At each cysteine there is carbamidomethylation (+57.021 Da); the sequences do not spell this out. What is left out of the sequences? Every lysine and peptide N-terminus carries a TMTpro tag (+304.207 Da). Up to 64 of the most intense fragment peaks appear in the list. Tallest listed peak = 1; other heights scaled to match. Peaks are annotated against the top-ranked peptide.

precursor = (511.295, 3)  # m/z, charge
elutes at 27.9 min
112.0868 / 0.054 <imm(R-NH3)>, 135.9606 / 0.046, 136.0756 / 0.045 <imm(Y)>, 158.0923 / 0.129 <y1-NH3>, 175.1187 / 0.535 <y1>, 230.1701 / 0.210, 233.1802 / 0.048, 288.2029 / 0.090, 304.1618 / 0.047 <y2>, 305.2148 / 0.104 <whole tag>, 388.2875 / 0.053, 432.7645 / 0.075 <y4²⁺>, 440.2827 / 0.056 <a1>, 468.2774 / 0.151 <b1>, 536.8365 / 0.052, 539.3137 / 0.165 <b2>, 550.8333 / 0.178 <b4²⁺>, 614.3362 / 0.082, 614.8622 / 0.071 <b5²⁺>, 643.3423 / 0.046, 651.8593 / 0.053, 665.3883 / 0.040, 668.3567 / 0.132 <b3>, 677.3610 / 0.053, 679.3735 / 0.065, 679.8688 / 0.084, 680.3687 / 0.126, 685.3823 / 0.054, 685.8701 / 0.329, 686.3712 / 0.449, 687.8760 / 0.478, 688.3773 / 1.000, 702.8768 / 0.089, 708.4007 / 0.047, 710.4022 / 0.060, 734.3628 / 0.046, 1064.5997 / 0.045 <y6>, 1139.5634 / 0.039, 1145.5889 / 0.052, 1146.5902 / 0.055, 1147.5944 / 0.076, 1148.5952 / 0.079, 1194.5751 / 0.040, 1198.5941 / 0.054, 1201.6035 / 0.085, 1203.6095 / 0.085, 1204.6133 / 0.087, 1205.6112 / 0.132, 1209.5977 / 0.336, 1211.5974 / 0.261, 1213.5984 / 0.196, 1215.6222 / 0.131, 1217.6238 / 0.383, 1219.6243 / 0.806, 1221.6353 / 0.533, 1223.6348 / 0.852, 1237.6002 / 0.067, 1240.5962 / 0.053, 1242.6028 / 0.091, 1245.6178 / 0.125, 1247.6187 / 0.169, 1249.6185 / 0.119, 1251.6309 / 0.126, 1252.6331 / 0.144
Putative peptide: YAEKQER
Estimated confidence: firm
Formula: C55[13C]14H112N14[15N]4O20; Monoisotopic mass: 1530.8651 Da; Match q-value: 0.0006; Protein: Calponin-1 (CNN1, P51911); Taxon: Homo sapiens

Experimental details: Sample: Homo sapiens. Proteins were subjected to digestion with trypsin. Recorded with HCD fragmentation (instrument: Orbitrap Exploris 480).